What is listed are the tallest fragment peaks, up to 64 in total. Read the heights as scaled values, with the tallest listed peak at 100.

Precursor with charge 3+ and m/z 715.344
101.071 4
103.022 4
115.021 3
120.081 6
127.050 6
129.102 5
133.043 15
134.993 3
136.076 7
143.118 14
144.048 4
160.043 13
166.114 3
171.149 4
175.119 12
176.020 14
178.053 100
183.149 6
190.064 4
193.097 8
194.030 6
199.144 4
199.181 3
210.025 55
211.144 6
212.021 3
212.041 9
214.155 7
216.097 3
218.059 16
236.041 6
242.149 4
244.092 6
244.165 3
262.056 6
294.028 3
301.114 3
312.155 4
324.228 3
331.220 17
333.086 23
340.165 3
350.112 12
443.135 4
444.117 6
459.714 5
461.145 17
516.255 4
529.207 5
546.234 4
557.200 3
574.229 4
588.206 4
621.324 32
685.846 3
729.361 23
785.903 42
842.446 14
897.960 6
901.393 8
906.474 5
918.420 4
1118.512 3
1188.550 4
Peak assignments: [(101.071, "Imm-Q"), (133.043, "a1"), (166.114, "y2++"), (175.119, "y1"), (183.149, "internal PI-CO"), (190.064, "a2"), (211.144, "internal PI"), (214.155, "internal QI-CO"), (216.097, "internal SQ"), (218.059, "b2"), (242.149, "internal QI"), (244.092, "internal DQ"), (301.114, "internal GDQ"), (324.228, "internal PIL"), (331.220, "y2"), (333.086, "b3"), (443.135, "b4-H2O"), (444.117, "b4-NH3"), (459.714, "y7++"), (461.145, "b4"), (516.255, "y8++"), (546.234, "a5"), (557.200, "b5-NH3"), (574.229, "b5"), (588.206, "internal PSQC[+57.0215]D"), (621.324, "y10++"), (685.846, "y11++"), (729.361, "y12++"), (785.903, "y13++"), (842.446, "y14++"), (897.960, "y15-NH3++"), (901.393, "y7-NH3"), (906.474, "y15++"), (918.420, "y7")]
Top candidate: C[+57.0215]GDQIISEPILPSQC[+57.0215]DRR 99%
Formula: C87H146N28O31S2
Monoisotopic mass: 2143.0150 Da
Cleavages seen: 11 of 17
Measured neutral mass: 2143.010 Da
Residues whose order the peaks leave open: C1-G2, P9-I10, P12-D16

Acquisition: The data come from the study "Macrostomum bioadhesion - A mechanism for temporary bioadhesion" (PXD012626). Sampled organism(s): Macrostomum lignano. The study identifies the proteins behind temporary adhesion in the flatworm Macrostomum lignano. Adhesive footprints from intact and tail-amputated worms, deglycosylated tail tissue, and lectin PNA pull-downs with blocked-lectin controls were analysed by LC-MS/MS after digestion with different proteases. Sample conditions: strain: DV1; material: adhesive footprints. The enzyme used for digestion was trypsin. Recorded with HCD fragmentation (instrument: Q Exactive).